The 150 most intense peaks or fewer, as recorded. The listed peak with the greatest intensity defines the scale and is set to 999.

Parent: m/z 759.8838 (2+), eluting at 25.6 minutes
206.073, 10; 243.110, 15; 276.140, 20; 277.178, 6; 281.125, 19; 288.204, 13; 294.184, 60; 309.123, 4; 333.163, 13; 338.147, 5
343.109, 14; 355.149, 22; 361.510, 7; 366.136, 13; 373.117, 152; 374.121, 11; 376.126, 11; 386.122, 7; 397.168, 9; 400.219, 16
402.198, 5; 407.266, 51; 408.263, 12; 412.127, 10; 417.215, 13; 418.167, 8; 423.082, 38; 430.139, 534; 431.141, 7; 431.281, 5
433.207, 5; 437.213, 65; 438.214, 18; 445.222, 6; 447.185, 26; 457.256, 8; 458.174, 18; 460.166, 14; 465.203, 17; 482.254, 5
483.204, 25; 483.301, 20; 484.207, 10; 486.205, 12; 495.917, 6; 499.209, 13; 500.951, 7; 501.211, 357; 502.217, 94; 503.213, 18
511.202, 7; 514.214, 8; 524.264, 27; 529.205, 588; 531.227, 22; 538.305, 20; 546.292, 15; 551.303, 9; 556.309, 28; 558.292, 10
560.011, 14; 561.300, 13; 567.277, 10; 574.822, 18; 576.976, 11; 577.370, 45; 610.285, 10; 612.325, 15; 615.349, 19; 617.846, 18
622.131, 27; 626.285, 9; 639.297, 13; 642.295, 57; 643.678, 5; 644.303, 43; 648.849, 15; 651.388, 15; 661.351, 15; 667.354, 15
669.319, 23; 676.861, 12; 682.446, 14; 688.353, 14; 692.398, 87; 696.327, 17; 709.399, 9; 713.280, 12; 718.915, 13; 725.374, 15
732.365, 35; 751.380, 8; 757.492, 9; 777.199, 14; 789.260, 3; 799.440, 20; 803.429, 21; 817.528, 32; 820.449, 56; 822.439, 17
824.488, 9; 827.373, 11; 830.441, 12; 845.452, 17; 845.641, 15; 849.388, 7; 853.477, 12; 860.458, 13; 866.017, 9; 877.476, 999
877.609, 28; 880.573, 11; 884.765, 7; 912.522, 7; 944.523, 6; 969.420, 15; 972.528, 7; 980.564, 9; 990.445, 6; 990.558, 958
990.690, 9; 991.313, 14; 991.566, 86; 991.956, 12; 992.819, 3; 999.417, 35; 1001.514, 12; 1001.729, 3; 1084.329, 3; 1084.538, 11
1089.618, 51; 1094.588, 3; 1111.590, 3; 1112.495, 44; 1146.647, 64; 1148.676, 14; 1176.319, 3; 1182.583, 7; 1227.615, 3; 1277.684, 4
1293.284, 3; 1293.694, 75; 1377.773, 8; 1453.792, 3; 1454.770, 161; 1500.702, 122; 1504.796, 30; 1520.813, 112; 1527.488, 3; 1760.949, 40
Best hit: AN[Ammonia-loss]GM[Oxidation]GVIGQDGLLFK
Reliability: likely, 70%
Next best: none found
Observed mass: 1517.753 Da
Annotation: y2 at 294.184; y3 at 407.266; y5 at 577.370; y6 at 692.398; y7 at 820.449; y8 at 877.476; y9 at 990.558; y10 at 1089.618; y11 at 1146.647; y12 at 1293.694; b4 at 373.117; b5 at 430.139; b6 at 529.205; b7 at 642.295; b9 at 827.373; b11 at 999.417; b12 at 1112.495; y7-NH3 at 803.429; y8-NH3 at 860.458; y13-NH3++ at 667.354; b5-H2O at 412.127; b6-H2O at 511.202; a6 at 501.211; prec-NH3++ at 751.380; internal M[Oxidation]GVI at 417.215; b4 13C at 374.121; b5 13C at 431.141; a6 13C at 502.217; y9 13C at 991.566

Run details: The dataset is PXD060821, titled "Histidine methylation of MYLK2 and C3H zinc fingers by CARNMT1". Organisms in this study: Caenorhabditis elegans and Homo sapiens. Sample conditions: strain: Flp-In T-REx 293 (HEK293-derived). Proteolysis was carried out with trypsin. Note that the instrument was timsTOF Pro.